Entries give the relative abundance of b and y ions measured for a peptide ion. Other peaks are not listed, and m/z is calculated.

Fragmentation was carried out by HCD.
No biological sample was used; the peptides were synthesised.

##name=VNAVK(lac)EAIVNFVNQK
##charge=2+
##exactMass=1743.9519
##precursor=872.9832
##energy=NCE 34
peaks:
147.1128	63 "y1"
214.1186	586 "b2"
275.1714	80 "y2"
285.1557	999 "b3"
384.2242	76 "b4"
389.2143	382 "y3"
488.2827	238 "y4"
635.3511	149 "y5"
749.3940	289 "y6"
848.4625	355 "y7"
961.5466	227 "y8"
1032.5836	357 "y9"
1161.6262	401 "y10"
1361.7423	423 "y11"
1460.8108	52 "y12"
1531.8479	48 "y13"
END

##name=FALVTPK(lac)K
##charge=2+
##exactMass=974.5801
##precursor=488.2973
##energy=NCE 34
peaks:
147.1128	116 "y1"
219.1128	552 "b2"
332.1969	107 "b3"
347.2289	149 "y2"
444.2816	999 "y3"
545.3293	515 "y4"
644.3978	196 "y5"
757.4818	240 "y6"
828.5189	104 "y7"
END

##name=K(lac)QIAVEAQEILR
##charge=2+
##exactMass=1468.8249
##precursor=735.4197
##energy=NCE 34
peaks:
175.1190	210 "y1"
288.2030	53 "y2"
329.1819	845 "b2"
401.2871	76 "y3"
442.2660	276 "b3"
479.2718	22 "y8^2"
513.3031	96 "b4"
530.3297	42 "y4"
658.3882	81 "y5"
729.4254	246 "y6"
858.4680	541 "y7"
957.5364	488 "y8"
1028.5735	968 "y9"
1141.6576	999 "y10"
1269.7162	140 "y11"
END

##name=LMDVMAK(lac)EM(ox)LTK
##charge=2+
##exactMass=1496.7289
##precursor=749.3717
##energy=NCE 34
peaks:
147.1128	430 "y1"
248.1605	170 "y2"
360.1588	999 "b3"
508.2799	143 "y4"
520.2618	334 "y8^2"
627.3094	497 "y10^2"
637.3225	294 "y5"
837.4387	273 "y6"
908.4758	280 "y7"
1039.5162	375 "y8"
1138.5846	229 "y9"
1253.6116	354 "y10"
1384.6521	444 "y11"
END

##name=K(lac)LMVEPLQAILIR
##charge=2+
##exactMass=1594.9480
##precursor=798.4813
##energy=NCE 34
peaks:
175.1190	609 "y1"
288.2030	159 "y2"
314.2074	520 "b2"
445.2479	561 "b3"
514.3712	83 "y4"
923.6036	999 "y8"
1052.6462	665 "y9"
1151.7147	667 "y10"
1282.7551	807 "y11"
1395.8392	134 "y12"
END

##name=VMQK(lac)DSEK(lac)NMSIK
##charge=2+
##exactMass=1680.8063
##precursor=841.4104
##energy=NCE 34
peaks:
147.1128	518 "y1"
231.1162	242 "b2"
260.1969	150 "y2"
347.2289	398 "y3"
359.1747	236 "b3"
478.2694	270 "y4"
592.3123	419 "y5"
792.4284	391 "y6"
921.4710	123 "y7"
1008.5031	594 "y8"
1123.5299	999 "y9"
1323.6461	637 "y10"
1451.7046	254 "y11"
END

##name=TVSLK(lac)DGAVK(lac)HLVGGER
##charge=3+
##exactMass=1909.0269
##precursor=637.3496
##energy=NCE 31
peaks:
175.1190	788 "y1"
181.0951	117 "y3^2"
201.1234	999 "b2"
288.1554	191 "b3"
418.2045	182 "y4"
484.2696	108 "y8^2"
517.2729	383 "y5"
533.8038	49 "y9^2"
597.8331	413 "y11^2"
630.3569	229 "y6"
640.8459	13 "b11^2"
655.3466	128 "y12^2"
716.3825	98 "b6"
755.4046	357 "y13^2"
767.4158	263 "y7"
773.4039	130 "b7"
775.4329	44 "b14^2"
811.9467	110 "y14^2"
844.4411	195 "b8"
855.4626	798 "y15^2"
967.5320	364 "y8"
1066.6003	55 "y9"
1137.6375	34 "y10"
1194.6589	136 "y11"
1309.6859	81 "y12"
END

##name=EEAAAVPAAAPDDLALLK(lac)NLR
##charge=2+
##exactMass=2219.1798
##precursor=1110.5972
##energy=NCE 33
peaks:
175.1190	73 "y1"
259.0925	57 "b2"
288.2030	26 "y2"
330.1296	96 "b3"
401.1667	98 "b4"
402.2459	29 "y3"
472.2038	196 "b5"
571.2722	45 "b6"
602.3621	41 "y4"
670.3826	22 "y11^2"
715.4461	28 "y5"
828.5302	33 "y6"
899.5673	22 "y7"
1012.6514	152 "y8"
1127.6783	101 "y9"
1339.7579	415 "y11"
1410.7952	122 "y12"
1481.8323	67 "y13"
1552.8694	39 "y14"
1649.9221	999 "y15"
1748.9905	41 "y16"
END

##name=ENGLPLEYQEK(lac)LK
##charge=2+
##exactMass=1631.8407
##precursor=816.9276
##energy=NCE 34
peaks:
147.1128	103 "y1"
244.0928	118 "b2"
260.1969	38 "y2"
301.1143	615 "b3"
414.1983	20 "b4"
460.3130	161 "y3"
589.3555	135 "y4"
610.3321	109 "y9^2"
695.3848	16 "y11^2"
717.4141	187 "y5"
753.3777	22 "b7"
880.4775	339 "y6"
1009.5201	420 "y7"
1122.6041	119 "y8"
1219.6569	999 "y9"
1389.7625	22 "y11"
END

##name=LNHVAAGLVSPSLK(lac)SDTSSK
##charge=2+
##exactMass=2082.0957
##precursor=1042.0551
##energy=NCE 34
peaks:
147.1128	51 "y1"
234.1448	84 "y2"
321.1768	78 "y3"
365.1932	999 "b3"
422.2245	169 "y4"
464.2616	359 "b4"
535.2987	214 "b5"
537.2515	100 "y5"
606.3358	184 "b6"
624.2835	227 "y6"
663.3573	200 "b7"
776.4413	191 "b8"
824.3996	254 "y7"
875.5098	93 "b9"
937.4836	52 "y8"
962.5418	53 "b10"
1024.5157	78 "y9"
1121.5685	575 "y10"
1208.6005	512 "y11"
1307.6689	268 "y12"
1420.7529	98 "y13"
1477.7744	326 "y14"
1548.8115	231 "y15"
1619.8486	344 "y16"
END

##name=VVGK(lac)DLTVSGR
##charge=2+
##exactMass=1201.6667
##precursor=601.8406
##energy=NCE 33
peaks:
175.1190	103 "y1"
199.1441	159 "b2"
232.1404	29 "y2"
256.1656	23 "b3"
319.1725	129 "y3"
418.2408	95 "y4"
456.2816	15 "b4"
474.2614	27 "y8^2"
502.7722	15 "y9^2"
519.2885	203 "y5"
552.3064	36 "y10^2"
571.3086	13 "b5"
632.3726	227 "y6"
747.3995	529 "y7"
785.4404	10 "b7"
947.5156	86 "y8"
1004.5371	999 "y9"
1103.6055	69 "y10"
END